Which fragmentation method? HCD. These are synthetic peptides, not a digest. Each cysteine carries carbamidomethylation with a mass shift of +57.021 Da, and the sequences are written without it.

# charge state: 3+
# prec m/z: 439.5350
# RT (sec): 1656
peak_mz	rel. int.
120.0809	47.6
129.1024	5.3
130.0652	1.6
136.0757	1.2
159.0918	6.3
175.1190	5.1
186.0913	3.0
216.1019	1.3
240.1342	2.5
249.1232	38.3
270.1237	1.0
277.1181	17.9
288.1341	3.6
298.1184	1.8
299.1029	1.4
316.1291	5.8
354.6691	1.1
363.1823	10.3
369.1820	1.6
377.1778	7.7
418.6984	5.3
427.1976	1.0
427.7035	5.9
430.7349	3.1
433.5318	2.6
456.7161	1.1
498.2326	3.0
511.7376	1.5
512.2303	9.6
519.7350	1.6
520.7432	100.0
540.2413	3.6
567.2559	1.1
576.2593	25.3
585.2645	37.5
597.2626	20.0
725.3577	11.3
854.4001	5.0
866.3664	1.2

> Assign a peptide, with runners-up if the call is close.
FEWEKGYSDR, probability 0.99

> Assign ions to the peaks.
120.08 F immonium
136.08 Y immonium
159.09 W immonium
175.12 y1
249.12 a2
277.12 b2
288.13 internal-EW-CO
298.12 internal-EW-H2O
316.13 internal-EW
354.67 y6-NH3++
363.18 y6++
377.18 y3
418.70 y7-H2O++
427.70 y7++
433.53 precursor-H2O+++
511.74 y8-H2O++
512.23 y8-NH3++
520.74 y8++
540.24 y4
576.26 y9-H2O++
585.26 y9++
597.26 y5
725.36 y6
854.40 y7

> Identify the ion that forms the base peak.
The m/z 520.7432 peak is y8++, meaning the last 8 residues (WEKGYSDR), charge 2+.

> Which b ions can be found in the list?
b2.

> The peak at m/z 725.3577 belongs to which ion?
m/z 725.3577: y6, the last 6 residues (KGYSDR), charge 1+.

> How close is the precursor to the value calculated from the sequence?
Error -0.1 ppm vs. calculated m/z 439.5350.